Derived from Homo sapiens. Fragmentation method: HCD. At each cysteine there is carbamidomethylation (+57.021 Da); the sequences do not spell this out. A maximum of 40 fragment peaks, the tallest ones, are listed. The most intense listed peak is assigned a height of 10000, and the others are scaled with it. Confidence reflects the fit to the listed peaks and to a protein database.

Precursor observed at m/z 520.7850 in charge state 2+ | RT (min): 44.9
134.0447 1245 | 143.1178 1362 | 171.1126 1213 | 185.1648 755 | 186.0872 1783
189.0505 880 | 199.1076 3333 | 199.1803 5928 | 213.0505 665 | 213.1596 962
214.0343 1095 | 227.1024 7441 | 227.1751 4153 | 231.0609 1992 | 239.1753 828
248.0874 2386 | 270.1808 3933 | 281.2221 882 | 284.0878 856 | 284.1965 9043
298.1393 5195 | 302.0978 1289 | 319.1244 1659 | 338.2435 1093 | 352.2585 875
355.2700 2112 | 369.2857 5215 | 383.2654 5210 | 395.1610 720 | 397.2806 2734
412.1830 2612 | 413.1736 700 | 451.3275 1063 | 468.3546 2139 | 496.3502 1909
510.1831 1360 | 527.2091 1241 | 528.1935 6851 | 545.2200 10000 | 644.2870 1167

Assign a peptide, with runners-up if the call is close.
LLGIVPEAND, probability 0.99

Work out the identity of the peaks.
545.22: y5 | 284.20: b3 | 227.10: int PE | 528.19: y5-NH3 | 199.18: a2 | 369.29: a4 | 383.27: int LGIV | 298.14: int PEA | 227.18: b2 | 270.18: int GIV | 199.11: int PE-CO | 397.28: b4 | 412.18: int PEAN | 248.09: y2 | 468.35: a5 | 231.06: y2-NH3 | 496.35: b5 | 186.09: int AN | 319.12: y3 | 143.12: int LG-CO | 302.10: y3-NH3 | 134.04: y1 | 527.21: y5-H2O | 171.11: int LG | 644.29: y6 | 213.16: int IV | 185.16: int IV-CO